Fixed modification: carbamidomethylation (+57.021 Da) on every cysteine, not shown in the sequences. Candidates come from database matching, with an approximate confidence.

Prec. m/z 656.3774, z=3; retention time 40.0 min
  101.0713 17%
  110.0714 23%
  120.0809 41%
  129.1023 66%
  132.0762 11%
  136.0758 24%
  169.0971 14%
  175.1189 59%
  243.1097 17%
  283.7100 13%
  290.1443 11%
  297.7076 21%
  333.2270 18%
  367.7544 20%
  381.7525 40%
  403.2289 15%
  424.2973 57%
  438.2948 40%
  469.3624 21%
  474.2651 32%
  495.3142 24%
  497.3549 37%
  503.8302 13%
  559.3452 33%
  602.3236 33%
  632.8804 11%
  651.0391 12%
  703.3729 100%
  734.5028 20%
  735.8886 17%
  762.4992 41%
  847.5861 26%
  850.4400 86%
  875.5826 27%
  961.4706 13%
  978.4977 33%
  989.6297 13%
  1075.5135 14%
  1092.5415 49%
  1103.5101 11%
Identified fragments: y6 (703.37) | y7 (850.44) | y1 (175.12) | y9 (1092.54) | b7 (762.50) | imm F (120.08) | b7^2+ (381.75) | b8^2+ (438.29) | b4 (497.35) | y5 (602.32) | y8 (978.50) | b10^2+ (559.35) | y4 (474.27) | b8 (875.58) | a8 (847.59) | b9^2+ (495.31) | a4 (469.36) | b5^2+ (297.71) | a7 (734.50) | imm Q (101.07) | internal-NQ (243.11) | y13^2+ (735.89) | y3 (403.23) | y9-17 (1075.51) | internal-PA (169.10) | y8-17 (961.47) | b9 (989.63) | y2 (290.14) | b11^2+ (632.88)
Peptide matches:
1. RLKVPPAINQFTQALDR | 99%
Mods: none
Molecular formula: C88H147N27O24
Calculated monoisotopic mass: 1966.1112 Da
Precursor mass error: -0.4 ppm
Matched intensity: 77%
Bond coverage: 12 of 16
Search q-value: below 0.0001
From protein: Large ribosomal subunit protein eL8 (RPL7A, P62424)
Position in protein: 73-89
Species: Homo sapiens
Observed mass: 1966.110 Da

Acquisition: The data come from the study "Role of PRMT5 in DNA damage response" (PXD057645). The sample is from Homo sapiens. The protease used was trypsin. The mass spectrometer used was Orbitrap Exploris 240, with HCD as the fragmentation method.